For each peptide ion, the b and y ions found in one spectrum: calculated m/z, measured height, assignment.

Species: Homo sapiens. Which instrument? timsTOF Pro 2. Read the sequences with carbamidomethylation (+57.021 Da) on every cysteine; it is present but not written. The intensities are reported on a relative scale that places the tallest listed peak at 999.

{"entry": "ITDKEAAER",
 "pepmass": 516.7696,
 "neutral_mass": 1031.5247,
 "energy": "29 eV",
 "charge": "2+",
 "x": [215.139, 304.162, 330.166, 375.199, 446.236, 458.261, 575.278, 587.304, 658.341, 703.373, 729.378, 818.400, 858.420, 919.448],
 "ab": [219, 274, 121, 324, 733, 245, 975, 224, 84, 585, 116, 999, 76, 580],
 "assignment": ["b2", "y2", "b3", "y3", "y4", "b4", "y5", "b5", "b6", "y6", "b7", "y7", "b8", "y8"]}

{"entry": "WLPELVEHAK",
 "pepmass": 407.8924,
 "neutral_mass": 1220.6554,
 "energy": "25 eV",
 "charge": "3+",
 "x": [300.171, 355.209, 461.753, 484.251, 518.295, 526.266, 583.320, 696.404, 825.446, 922.499],
 "ab": [472, 281, 545, 236, 213, 381, 413, 999, 459, 300],
 "assignment": ["b2", "y3", "y8++", "y4", "y9++", "b4", "y5", "y6", "y7", "y8"]}

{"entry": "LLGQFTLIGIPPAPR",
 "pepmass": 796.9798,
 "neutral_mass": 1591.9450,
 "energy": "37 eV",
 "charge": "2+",
 "x": [272.172, 284.197, 412.255, 440.262, 537.314, 559.324, 650.398, 660.372, 707.420, 773.456, 820.504, 886.540, 933.588, 943.561, 1034.636, 1056.645, 1181.704, 1366.784],
 "ab": [169, 196, 201, 30, 999, 112, 120, 406, 582, 204, 264, 310, 180, 256, 33, 487, 147, 109],
 "assignment": ["y2", "b3", "b4", "y4", "y5", "b5", "y6", "b6", "y7", "b7", "y8", "b8", "y9", "b9", "y10", "b10", "y11", "y13"]}

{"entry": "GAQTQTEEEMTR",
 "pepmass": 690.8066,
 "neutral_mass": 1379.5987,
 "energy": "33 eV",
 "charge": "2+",
 "x": [358.172, 407.207, 486.231, 536.250, 587.278, 665.292, 794.335, 845.364, 895.383, 974.406, 1023.441, 1124.489, 1252.547],
 "ab": [615, 495, 700, 743, 999, 444, 751, 290, 854, 350, 854, 632, 580],
 "assignment": ["b4", "y3", "b5", "y4", "b6", "y5", "y6", "b8", "y7", "b9", "y8", "y9", "y10"]}

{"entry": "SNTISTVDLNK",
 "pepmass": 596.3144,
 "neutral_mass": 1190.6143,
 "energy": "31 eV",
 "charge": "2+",
 "x": [202.082, 261.156, 303.130, 374.240, 416.214, 489.267, 503.246, 588.335, 689.383, 776.415, 818.389, 889.499, 931.473, 990.547, 1104.589],
 "ab": [91, 158, 371, 213, 29, 172, 164, 210, 254, 999, 245, 219, 67, 579, 82],
 "assignment": ["b2", "y2", "b3", "y3", "b4", "y4", "b5", "y5", "y6", "y7", "b8", "y8", "b9", "y9", "y10"]}